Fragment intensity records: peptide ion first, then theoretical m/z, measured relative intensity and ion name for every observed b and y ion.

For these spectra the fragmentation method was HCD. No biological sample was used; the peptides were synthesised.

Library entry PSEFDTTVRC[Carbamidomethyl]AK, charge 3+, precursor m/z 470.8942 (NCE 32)
147.113 = 154 = y1;
185.092 = 153 = b2;
218.150 = 29 = y2;
314.135 = 45 = b3;
317.179 = 16 = y5++;
367.703 = 30 = y6++;
378.181 = 39 = y3;
418.226 = 302 = y7++;
461.203 = 13 = b4;
475.740 = 112 = y8++;
517.251 = 43 = b9++;
534.282 = 98 = y4;
549.274 = 424 = y9++;
576.230 = 67 = b5;
597.266 = 29 = b10++;
613.795 = 322 = y10++;
632.785 = 13 = b11++;
633.350 = 87 = y5;
657.311 = 999 = y11++;
734.398 = 104 = y6;
835.445 = 122 = y7;
950.472 = 133 = y8;
1097.541 = 86 = y9

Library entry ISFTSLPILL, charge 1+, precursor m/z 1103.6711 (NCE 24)
245.186 = 36 = y2;
449.239 = 28 = b4;
455.323 = 999 = y4;
536.271 = 147 = b5;
568.407 = 111 = y5;
649.356 = 273 = b6;
655.439 = 22 = y6;
746.408 = 60 = b7;
756.487 = 23 = y7;
859.492 = 175 = b8;
903.555 = 20 = y8;
972.576 = 182 = b9

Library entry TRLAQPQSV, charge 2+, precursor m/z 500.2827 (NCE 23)
118.086 = 34 = y1;
205.118 = 274 = y2;
258.156 = 19 = b2;
285.672 = 32 = b5++;
333.177 = 11 = y3;
334.198 = 41 = b6++;
371.240 = 10 = b3;
398.227 = 96 = b7++;
430.230 = 399 = y4;
441.743 = 271 = b8++;
442.277 = 70 = b4;
558.288 = 15 = y5;
570.336 = 999 = b5;
667.389 = 13 = b6;
742.409 = 7 = y7;
795.447 = 347 = b7;
882.479 = 45 = b8

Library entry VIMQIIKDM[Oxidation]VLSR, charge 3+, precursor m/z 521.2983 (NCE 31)
175.119 = 104 = y1;
213.160 = 462 = b2;
262.151 = 79 = y2;
344.200 = 19 = b3;
375.235 = 97 = y3;
432.734 = 250 = y7++;
472.259 = 25 = b4;
474.303 = 58 = y4;
489.276 = 291 = y8++;
545.818 = 400 = y9++;
609.847 = 294 = y10++;
621.339 = 85 = y5;
675.368 = 999 = y11++;
731.910 = 196 = y12++;
736.366 = 269 = y6;
864.461 = 281 = y7;
977.545 = 233 = y8;
1090.629 = 136 = y9

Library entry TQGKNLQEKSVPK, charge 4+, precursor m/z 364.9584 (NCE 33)
147.113 = 295 = y1;
230.114 = 110 = b2;
244.166 = 999 = y2;
279.684 = 16 = y5++;
287.135 = 16 = b3;
343.189 = 14 = b9+++;
343.234 = 54 = y3;
408.235 = 13 = y7++;
409.907 = 34 = y11+++;
430.266 = 131 = y4;
464.777 = 34 = y8++;
521.798 = 36 = y9++;
529.273 = 25 = b5;
558.361 = 64 = y5;
642.357 = 10 = b6;
687.404 = 80 = y6;
815.462 = 34 = y7

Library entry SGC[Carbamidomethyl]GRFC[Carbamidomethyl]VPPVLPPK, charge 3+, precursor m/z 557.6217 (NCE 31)
145.061 = 155 = b2;
147.113 = 153 = y1;
171.113 = 57 = y3++;
244.166 = 134 = y2;
305.091 = 59 = b3;
325.715 = 161 = y6++;
333.145 = 25 = b6++;
341.218 = 999 = y3;
374.242 = 911 = y7++;
413.160 = 268 = b7++;
454.302 = 110 = y4;
462.694 = 88 = b8++;
511.221 = 64 = b9++;
518.214 = 50 = b5;
553.371 = 41 = y5;
559.747 = 18 = b10++;
650.424 = 506 = y6;
655.376 = 14 = y11++;
665.282 = 54 = b6;
683.887 = 197 = y12++;
747.476 = 972 = y7;
763.902 = 156 = y13++;
792.413 = 80 = y14++;
825.313 = 345 = b7;
846.545 = 25 = y8;
924.381 = 484 = b8